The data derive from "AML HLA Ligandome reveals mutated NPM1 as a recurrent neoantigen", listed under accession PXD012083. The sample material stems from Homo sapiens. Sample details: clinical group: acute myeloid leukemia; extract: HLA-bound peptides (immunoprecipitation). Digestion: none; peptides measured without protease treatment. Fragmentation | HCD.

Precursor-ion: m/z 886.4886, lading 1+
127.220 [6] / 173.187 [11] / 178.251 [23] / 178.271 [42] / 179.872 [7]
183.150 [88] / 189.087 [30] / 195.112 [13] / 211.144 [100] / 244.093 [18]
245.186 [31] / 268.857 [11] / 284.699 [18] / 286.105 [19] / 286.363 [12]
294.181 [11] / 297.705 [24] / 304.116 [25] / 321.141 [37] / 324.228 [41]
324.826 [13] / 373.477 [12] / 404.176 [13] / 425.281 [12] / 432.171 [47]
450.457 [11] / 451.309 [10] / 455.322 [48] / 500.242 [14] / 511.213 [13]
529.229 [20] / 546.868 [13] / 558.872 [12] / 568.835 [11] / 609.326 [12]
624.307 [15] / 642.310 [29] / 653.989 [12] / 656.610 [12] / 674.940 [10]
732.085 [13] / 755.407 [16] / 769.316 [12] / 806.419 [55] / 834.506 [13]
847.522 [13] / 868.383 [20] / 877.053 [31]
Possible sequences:
1. TSDQPILL (99%)
Formula: C39H67N9O14
Calculated mass: 885.4807 Da
Precursor error: +0.6 ppm
Bonds covered: 6 of 7
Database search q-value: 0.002
Order not shown by the fragments: T1-S2
Assignments:
189.087	b2
245.186	y2
304.116	b3
324.228	int PIL
404.176	a4
432.171	b4
455.322	y4
511.213	b5-H2O
529.229	b5
624.307	b6-H2O
642.310	b6
755.407	b7